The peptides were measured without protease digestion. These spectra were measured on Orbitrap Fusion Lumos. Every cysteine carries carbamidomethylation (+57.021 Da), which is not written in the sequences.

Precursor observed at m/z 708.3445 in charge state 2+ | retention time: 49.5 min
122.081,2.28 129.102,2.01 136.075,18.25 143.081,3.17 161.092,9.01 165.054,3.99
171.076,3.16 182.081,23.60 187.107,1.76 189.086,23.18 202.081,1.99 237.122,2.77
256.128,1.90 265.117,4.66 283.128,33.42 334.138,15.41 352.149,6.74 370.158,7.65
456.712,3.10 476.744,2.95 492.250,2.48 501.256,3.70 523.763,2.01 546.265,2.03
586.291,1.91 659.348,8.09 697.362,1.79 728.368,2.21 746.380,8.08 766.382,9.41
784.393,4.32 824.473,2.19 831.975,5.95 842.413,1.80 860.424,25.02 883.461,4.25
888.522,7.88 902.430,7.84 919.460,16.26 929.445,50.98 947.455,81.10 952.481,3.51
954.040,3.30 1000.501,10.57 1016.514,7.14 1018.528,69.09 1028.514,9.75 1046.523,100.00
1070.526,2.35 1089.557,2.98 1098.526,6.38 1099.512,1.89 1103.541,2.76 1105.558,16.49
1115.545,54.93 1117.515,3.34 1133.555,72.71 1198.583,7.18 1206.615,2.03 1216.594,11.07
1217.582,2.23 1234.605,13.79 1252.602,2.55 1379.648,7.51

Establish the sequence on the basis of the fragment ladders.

The precursor ion at m/z 708.3445 carries charge 2+, so its neutral mass is 1414.674 Da.

Beginning at water plus a proton (19.018), read the y ions from the C-terminus:
y1 182.081: +163.063 = Y
y2 283.128: +101.047 = T
y3 370.158: +87.030 = S
y 1252.602: +882.444 = a stretch of undetermined residues
From: last y ion; to: whole peptide (MH+); difference: 163.08 = Y

The b ions, taken from the N-terminus, build up from a proton (1.007):
b 546.265: +545.258 = a stretch of undetermined residues
b 659.348: +113.083 = L/I
b 746.380: +87.032 = S
b 860.424: +114.044 = N
b 947.455: +87.031 = S
b 1046.523: +99.068 = V
b 1133.555: +87.032 = S
b 1234.605: +101.050 = T
Delta (MH+ - H2O - last b): 163.07 = Y

Given the precursor mass, the b ion at 546.265 and the y ion at 1252.602 break bonds that are 382.18 apart: a stretch of undetermined residues

Partial sequence: Y<gap 382.18>LSNSVSTY. Read L as L or I.

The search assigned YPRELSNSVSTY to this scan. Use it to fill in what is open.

The gap of 382.18 is PRE, calculated 382.196.
Its calculated mass is 1414.673 Da, and the precursor gives 1414.674.

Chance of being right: 99%
Peak assignments: 1046.523 [b9] | 947.455 [b8] | 1133.555 [b10] | 1018.528 [a9] | 1115.545 [b10-H2O] | 929.445 [b8-H2O] | 283.128 [y2] | 860.424 [b7] | 182.081 [y1] | 189.086 [internal ST] | 136.075 [Y immonium] | 1105.558 [a10] | 919.460 [a8] | 1234.605 [b11] | 1216.594 [b11-H2O] | 1028.514 [b9-H2O] | 161.092 [internal ST-CO] | 659.348 [b5] | 746.380 [b6] | 370.158 [y3] | 352.149 [y3-H2O] | 265.117 [y2-H2O] | 171.076 [internal ST-H2O] | 1252.602 [y11] | 1217.582 [b11-NH3] | 728.368 [b6-H2O] | 546.265 [b4] | 523.763 [b9++] | 202.081 [internal SN] | 842.413 [b7-H2O] | 697.362 [internal PRELSN] | 187.107 [internal SV]